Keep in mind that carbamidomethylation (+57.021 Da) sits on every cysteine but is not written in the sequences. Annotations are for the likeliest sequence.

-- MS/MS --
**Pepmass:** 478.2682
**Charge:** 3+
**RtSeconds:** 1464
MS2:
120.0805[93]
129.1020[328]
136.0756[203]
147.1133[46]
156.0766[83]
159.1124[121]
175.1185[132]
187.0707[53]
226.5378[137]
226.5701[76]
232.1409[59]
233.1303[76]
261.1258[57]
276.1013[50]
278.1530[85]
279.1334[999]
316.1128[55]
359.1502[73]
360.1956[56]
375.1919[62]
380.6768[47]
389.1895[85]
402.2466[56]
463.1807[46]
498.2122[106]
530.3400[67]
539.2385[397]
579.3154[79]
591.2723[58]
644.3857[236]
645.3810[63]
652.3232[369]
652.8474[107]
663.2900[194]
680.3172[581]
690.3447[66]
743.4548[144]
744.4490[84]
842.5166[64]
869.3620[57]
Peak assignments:
- y1 +R, 175.1185
- y3 +NI, 402.2466
- y4 +K, 530.3400
- y5 +N, 644.3857
- y6 +V, 743.4548
- y7 +V, 842.5166
- y10++ +GEE, 579.3154
- y11++ +F, 652.8474
- b5, 591.2723
- b6 +V, 690.3447
- imm(F), 120.0805
Match: KFGEEVVNKNIR
Certainty: near certain
Alternatives: none in contention
Mods: none; Formula: C63H105N19O19; Monoisotopic mass: 1431.7834 Da; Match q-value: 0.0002; Protein's organism: Fervidobacterium changbaicum; Measured neutral mass: 1431.783 Da; Stretches of unproven order: G3-E5, N10-I11

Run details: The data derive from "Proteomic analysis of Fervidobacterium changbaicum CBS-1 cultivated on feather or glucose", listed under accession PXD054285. Species: Fervidobacterium changbaicum. Conditions of this sample: strain: CBS-1; genome: CP026721. Proteolysis: trypsin. Data acquired on Orbitrap Exploris 480.